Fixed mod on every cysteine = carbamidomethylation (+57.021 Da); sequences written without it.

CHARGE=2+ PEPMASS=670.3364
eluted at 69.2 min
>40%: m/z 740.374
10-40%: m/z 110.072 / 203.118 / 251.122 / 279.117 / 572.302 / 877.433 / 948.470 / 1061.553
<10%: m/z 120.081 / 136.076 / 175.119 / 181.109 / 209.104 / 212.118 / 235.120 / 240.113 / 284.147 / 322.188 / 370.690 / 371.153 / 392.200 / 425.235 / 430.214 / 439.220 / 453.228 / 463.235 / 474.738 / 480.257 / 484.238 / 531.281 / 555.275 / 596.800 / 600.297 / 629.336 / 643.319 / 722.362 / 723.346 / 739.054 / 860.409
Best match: FMLAHPYGFTR
Probability correct: 99%
Elemental formula: C64H90N16O14S | Precursor mass error: +2.9 ppm | Backbone bonds with an ion: 8 of 10
Identified fragments: y6+ 740.374; y7+ 877.433; b2+ 279.117; y8+ 948.470; a2+ 251.122; imm H 110.072; y9+ 1061.553; a5+ 572.302; b3+ 392.200; imm F 120.081; y7++ 439.220; y7-H2O++ 430.214; b5+ 600.297; internal AH 209.104; y9++ 531.281; internal LAH 322.188; imm Y 136.076; y5+ 643.319; y6-NH3+ 723.346; y4+ 480.257; y10++ 596.800; y1+ 175.119; b4+ 463.235; y8++ 474.738; b7+ 860.409; y6-H2O+ 722.362; internal AH-CO 181.109; internal MLAH 453.228; internal HP 235.120; y6++ 370.690

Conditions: Organism(s): Homo sapiens. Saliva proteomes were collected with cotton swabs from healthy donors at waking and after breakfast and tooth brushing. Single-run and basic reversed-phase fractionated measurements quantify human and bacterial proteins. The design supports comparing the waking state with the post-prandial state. The sample: material: saliva; clinical group: healthy. The peptide ions were fragmented by HCD.